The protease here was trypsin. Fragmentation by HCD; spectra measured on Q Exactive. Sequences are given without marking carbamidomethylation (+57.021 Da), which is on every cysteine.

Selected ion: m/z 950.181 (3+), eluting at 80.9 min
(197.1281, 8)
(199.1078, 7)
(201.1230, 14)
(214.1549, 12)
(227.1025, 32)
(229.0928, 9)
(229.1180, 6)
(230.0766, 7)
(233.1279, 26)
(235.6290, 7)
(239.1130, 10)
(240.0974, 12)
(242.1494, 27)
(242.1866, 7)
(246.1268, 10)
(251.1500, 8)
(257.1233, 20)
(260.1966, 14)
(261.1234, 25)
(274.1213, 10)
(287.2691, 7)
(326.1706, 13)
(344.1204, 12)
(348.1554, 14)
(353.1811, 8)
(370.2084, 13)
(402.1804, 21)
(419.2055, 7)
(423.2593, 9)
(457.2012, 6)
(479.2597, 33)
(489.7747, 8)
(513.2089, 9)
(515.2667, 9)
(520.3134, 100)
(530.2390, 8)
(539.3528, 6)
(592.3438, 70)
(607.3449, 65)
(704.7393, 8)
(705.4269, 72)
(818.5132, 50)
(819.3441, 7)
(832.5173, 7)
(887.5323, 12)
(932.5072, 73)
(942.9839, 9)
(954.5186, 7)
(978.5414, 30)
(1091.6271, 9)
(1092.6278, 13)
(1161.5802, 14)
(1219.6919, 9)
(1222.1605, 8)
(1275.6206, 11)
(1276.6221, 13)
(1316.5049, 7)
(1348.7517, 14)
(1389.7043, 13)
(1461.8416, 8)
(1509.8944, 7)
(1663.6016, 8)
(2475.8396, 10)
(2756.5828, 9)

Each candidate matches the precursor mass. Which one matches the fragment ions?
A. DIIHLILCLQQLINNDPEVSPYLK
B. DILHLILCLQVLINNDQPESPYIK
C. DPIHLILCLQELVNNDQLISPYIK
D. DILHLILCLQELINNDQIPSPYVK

Select A (DIIHLILCLQQLINNDPEVSPYLK). b and y ions that find a matching peak: 16 for A, 13 for B, 5 for C and 11 for D.

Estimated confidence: 99%
Peaks accounted for: 520.31 -> y4; 932.51 -> y8; 705.43 -> b6; 592.34 -> b5; 607.34 -> y5; 818.51 -> b7; 479.26 -> b4; 227.10 -> internal-PE; 978.54 -> b8; 242.15 -> internal-LQ; 233.13 -> internal-PY-CO; 261.12 -> internal-PY; 402.18 -> internal-CLQ; 257.12 -> internal-QQ; 201.12 -> a2; 348.16 -> internal-SPY; 1161.58 -> y10; 260.20 -> y2; 370.21 -> internal-LQQ; 1276.62 -> y11 isotope; 326.17 -> internal-PEV; 214.15 -> internal-LQ-CO; 344.12 -> internal-NND; 1275.62 -> y11; 246.13 -> internal-LC-CO; 274.12 -> internal-LC; 515.27 -> y9-H2O^2+; 229.09 -> internal-NN; 423.26 -> y3; 1091.63 -> b9; 1219.69 -> b10; 530.24 -> internal-CLQQ; 489.77 -> b8^2+; 251.15 -> internal-IH; 199.11 -> internal-PE-CO; 230.08 -> internal-ND; 242.19 -> y2-H2O; 457.20 -> internal-INND; 229.12 -> b2